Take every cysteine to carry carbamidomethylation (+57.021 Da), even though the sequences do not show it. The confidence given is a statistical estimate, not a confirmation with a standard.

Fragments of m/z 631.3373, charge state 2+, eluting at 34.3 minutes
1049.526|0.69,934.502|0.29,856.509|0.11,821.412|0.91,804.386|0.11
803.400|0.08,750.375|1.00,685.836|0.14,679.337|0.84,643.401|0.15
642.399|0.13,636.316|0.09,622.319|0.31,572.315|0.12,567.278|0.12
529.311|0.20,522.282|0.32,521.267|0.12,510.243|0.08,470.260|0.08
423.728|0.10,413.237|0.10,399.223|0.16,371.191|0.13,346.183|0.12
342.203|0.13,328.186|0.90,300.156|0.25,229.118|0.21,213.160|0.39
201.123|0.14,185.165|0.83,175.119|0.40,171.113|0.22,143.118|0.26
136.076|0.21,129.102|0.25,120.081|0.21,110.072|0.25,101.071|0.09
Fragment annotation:
m/z 750.38: y8
m/z 821.41: y9
m/z 328.19: b3
m/z 679.34: y7
m/z 185.17: a2
m/z 1049.53: y11
m/z 175.12: y1
m/z 213.16: b2
m/z 622.32: y6
m/z 934.50: y10
m/z 300.16: internal DLA
m/z 229.12: internal LD
m/z 201.12: internal LD-CO
m/z 342.20: internal LDL
m/z 371.19: internal DLAA
m/z 521.27: y5
m/z 804.39: y9-NH3
m/z 413.24: internal LDLA
m/z 803.40: y9-H2O
Potential peptides: {"VLDLAAGTATSSR": "90%"}
Modifications: none | Chemical formula: C52H92N16O20 | Bonds covered: 8 of 12 | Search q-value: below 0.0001 | Measured neutral mass: 1260.660 Da | Residues the ladder does not order: V1-L2, A9-S12

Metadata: This sample is of Frankia alni ACN14a origin. Experimental condition: strain: ACN14a. enzyme=trypsin. The instrument was Q Exactive.